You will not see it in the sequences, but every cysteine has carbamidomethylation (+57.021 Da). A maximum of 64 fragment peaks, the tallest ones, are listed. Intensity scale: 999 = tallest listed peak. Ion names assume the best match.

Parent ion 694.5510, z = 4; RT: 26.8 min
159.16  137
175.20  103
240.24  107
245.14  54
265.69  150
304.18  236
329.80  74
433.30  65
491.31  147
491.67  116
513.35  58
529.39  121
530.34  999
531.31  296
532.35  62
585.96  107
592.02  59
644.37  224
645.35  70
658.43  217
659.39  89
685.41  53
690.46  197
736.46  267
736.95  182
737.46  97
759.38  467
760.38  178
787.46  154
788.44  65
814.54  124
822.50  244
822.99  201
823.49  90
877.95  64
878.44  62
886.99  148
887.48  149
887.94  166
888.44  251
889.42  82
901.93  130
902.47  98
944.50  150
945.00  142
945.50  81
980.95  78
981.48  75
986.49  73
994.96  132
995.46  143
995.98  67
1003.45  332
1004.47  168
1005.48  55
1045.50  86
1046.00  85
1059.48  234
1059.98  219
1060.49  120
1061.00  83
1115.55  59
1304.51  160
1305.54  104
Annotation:
* 159.16 = imm. W
* 175.20 = y1
* 304.18 = y2
* 329.80 = y5++
* 433.30 = y3
* 491.67 = y11+++
* 513.35 = y4-NH3
* 529.39 = b5
* 530.34 = y4
* 531.31 = y4 iso1
* 592.02 = y14+++
* 644.37 = b6
* 645.35 = b6 iso1
* 658.43 = y5
* 659.39 = y5 iso1
* 690.46 = precursor-H2O++++
* 736.46 = y11++
* 759.38 = b7
* 760.38 = b7 iso1
* 787.46 = y6
* 788.44 = y6 iso1
* 822.50 = y13++
* 877.95 = y14-H2O++
* 886.99 = y14++
* 888.44 = b8
* 889.42 = b8 iso1
* 901.93 = b16++
* 944.50 = y15++
* 994.96 = b17++
* 1003.45 = b9
* 1004.47 = b9 iso1
* 1059.48 = b18++
* 1304.51 = b12
* 1305.54 = b12 iso1
Possible identities:
1) GAREDDDEDEGDVRGWWEKPEER, probability 99%
Mods: none
Formula: C115H167N35O46
Calculated mass: 2774.1804 Da
Error: -2.0 ppm
Share of listed intensity explained: 67%
Source protein: Ocp3 (OCP3, B0F9V8)
Protein positions: 125-147
Protein's organism: Chlamydomonas reinhardtii
Order not shown by the fragments: G1-D5, G11-D12, V13-W16

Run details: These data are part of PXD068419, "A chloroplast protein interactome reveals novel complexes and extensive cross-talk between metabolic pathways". Organism of origin: Chlamydomonas reinhardtii. Sample details: material: cells; genotype: expressing Venus-3xFLAG-tagged chloroplast protein; treatment: anti-FLAG affinity purification; medium: TP medium, air bubbling, 150 umol photons m-2 s-1 light; extract: FLAG pull-down eluate, in-gel tryptic digest. The enzyme used for digestion was trypsin. The instrument used was Orbitrap Fusion Lumos. Fragment tolerance: 0.5 m/z.